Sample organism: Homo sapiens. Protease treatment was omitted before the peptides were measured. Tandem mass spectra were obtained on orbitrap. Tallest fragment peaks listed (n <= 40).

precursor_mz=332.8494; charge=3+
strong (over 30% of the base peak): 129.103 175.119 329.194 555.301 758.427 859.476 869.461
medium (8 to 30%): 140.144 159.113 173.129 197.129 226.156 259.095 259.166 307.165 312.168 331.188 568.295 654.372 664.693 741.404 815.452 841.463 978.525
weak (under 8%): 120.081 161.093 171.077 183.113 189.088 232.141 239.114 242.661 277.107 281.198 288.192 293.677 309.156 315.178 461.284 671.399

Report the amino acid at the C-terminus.
R, that is, arginine.

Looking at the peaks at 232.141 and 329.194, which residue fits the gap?
The gap is 97.053, which matches proline (P), residue mass 97.053.

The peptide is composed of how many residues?
Number of residues: 9.

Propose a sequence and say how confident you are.
  HTSVSRPGR: 99%

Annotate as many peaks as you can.
175.119 = y1, 232.141 = y2, 329.194 = y3, 671.399 = y6, 758.427 = y7, 859.476 = y8, 239.114 = b2, 312.168 = y3-NH3, 555.301 = y5-NH3, 654.372 = y6-NH3, 741.404 = y7-NH3, 841.463 = y8-H2O, 161.093 = internal TS-CO, 171.077 = internal TS-H2O, 189.088 = internal TS

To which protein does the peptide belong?
HLA class I histocompatibility antigen, alpha chain E (HLA-E, P13747), residues 30 to 38.

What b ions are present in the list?
b2.

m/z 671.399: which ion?
m/z 671.399 is due to y6, that is, the last 6 residues (VSRPGR), charge 1+.

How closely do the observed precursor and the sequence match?
The m/z calculates to 332.8493, so the error is +0.3 ppm.